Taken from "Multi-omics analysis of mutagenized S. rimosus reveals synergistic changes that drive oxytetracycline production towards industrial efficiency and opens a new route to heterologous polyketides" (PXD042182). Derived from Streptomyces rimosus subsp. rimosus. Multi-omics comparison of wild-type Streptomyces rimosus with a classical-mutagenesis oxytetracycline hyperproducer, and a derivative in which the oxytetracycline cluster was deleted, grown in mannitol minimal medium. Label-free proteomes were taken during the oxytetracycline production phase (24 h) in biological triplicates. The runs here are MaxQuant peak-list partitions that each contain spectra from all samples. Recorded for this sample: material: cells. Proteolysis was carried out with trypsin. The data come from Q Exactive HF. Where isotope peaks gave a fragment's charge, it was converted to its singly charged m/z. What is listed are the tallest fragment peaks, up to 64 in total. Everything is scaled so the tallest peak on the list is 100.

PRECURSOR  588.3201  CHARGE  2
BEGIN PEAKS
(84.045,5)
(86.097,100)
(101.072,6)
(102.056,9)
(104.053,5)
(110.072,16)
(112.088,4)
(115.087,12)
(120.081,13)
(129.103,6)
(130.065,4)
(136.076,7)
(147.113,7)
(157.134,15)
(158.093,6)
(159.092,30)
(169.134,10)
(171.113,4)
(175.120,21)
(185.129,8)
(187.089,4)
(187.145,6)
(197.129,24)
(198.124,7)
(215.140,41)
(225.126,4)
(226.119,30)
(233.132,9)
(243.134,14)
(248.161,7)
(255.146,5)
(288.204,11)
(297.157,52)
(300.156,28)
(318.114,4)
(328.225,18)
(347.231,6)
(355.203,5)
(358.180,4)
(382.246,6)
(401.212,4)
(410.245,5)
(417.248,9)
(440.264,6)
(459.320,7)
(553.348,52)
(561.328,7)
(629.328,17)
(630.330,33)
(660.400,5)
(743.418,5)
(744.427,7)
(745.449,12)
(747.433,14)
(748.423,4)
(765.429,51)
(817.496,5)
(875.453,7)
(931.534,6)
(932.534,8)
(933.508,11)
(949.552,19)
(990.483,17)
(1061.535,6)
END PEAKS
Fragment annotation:
y1: 147.11
y2: 248.16
y3: 347.23
y5: 561.33
y6: 660.40
y7: 747.43
y8: 933.51
b2: 243.13
y1-H2O: 129.10
b2-H2O: 225.13
a1: 102.06
a2: 215.14
imm(E-H2O): 84.05
imm(L/I): 86.10
imm(W): 159.09
Putative peptide: EIWSVDVVTK
ID confidence: 0.99
Chemical formula: C54H86N12O17; Theoretical neutral mass: 1174.6234 Da; Precursor mass error: +1.9 ppm; Share of listed intensity explained: 30%; Backbone bonds with an ion: 7 of 9; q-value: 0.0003; Protein: Peptidase propeptide and YPEB domain protein (SRIMR7_08755, A0ABY3YWB7); Position in protein: 128-137; Species: Streptomyces rimosus; Neutral mass: 1174.626 Da